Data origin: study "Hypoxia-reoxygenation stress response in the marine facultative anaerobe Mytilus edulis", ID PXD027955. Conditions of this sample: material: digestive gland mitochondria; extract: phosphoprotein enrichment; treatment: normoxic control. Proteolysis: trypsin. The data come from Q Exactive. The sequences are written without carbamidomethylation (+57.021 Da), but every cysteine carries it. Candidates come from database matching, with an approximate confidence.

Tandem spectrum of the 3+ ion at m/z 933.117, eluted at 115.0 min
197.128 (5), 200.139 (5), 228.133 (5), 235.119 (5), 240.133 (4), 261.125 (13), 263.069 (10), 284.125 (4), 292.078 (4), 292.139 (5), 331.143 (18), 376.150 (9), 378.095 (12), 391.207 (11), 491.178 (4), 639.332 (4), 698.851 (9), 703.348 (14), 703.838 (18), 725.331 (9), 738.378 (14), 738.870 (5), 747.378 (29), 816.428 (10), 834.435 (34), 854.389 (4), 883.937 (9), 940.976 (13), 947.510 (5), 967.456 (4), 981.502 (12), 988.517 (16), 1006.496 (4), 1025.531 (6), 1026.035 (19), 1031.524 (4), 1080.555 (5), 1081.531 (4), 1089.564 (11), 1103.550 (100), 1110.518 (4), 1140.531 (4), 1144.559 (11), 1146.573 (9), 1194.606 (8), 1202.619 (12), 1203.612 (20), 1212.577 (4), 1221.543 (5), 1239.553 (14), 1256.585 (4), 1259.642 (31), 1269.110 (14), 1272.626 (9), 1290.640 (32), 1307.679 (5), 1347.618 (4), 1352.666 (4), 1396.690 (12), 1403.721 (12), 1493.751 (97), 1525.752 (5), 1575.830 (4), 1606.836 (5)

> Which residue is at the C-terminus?
Arginine [R].

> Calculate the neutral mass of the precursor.
M = (m/z − 1.00728) × 3 = 2796.329 Da.

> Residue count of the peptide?
25 residues long.

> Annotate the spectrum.
ion	m/z
y9	1006.496
y10	1103.550
y11	1202.619
y12	1259.642
y13	1396.690
y13^2	698.851
y14	1493.751
y14^2	747.378
y15	1606.836
y16^2	883.937
y19^2	1025.531
y20^2	1089.564
y23^2	1269.110
b2	261.125
b3	376.150
b4	491.178
y14-18^2	738.378
y14-17^2	738.870
y18-17^2	988.517
y20-18^2	1080.555
b2-64	197.128
b8-64	854.389
int. PH	235.119
int. M(+15.99)D	263.069
int. PHG	292.139
int. M(+15.99)DD	378.095
int. PHGV	391.207

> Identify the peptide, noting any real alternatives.
IM(+15.99)DDEQGLLCIPHGVPTMQSIEAAR - high

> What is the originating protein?
Plasminogen receptor (KT) (MEDL_8679, A0A8S3QFW2), residues 113 to 137.

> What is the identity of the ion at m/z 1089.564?
Ion: y20^2. m/z: 1089.564. Corresponds to the last 20 residues (QGLLCIPHGVPTMQSIEAAR), charge 2+.

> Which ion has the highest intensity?
What appears at m/z 1103.550 is y10, namely the last 10 residues (PTMQSIEAAR), charge 1+.